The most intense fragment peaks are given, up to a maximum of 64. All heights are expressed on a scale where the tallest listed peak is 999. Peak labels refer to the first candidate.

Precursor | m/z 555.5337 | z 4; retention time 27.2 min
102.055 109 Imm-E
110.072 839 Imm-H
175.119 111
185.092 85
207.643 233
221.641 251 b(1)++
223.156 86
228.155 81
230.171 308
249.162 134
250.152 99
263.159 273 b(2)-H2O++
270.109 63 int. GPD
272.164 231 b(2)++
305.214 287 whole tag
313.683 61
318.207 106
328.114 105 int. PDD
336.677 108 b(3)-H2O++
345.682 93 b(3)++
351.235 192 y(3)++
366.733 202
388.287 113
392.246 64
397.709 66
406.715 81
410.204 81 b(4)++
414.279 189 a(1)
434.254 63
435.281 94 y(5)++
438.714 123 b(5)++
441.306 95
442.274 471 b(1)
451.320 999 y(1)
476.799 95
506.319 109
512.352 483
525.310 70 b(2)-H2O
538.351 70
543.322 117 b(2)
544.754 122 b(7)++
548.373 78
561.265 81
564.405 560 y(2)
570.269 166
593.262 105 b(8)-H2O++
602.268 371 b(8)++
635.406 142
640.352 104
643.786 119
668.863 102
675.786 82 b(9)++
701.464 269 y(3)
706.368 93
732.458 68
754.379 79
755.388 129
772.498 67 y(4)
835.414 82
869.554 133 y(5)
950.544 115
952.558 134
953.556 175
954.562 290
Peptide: [TMTpro]-HTM[Oxidation]EGPDDM[Oxidation]PAHIK[TMTpro]
Probability correct: 99%
Monoisotopic mass: 2218.1008 Da
Precursor mass error: +2.2 ppm
Matched intensity: 58%

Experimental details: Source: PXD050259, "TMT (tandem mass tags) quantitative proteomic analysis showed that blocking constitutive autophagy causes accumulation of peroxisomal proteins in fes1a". Species of origin: Arabidopsis thaliana. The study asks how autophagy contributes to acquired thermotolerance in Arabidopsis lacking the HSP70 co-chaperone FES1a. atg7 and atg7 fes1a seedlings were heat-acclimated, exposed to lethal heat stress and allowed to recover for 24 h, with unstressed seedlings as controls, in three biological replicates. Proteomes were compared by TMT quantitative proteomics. The sample: material: seedlings; medium: MS solid medium. The protein sample was treated with trypsin for digestion. Instrument: Q Exactive HF; fragmentation: HCD.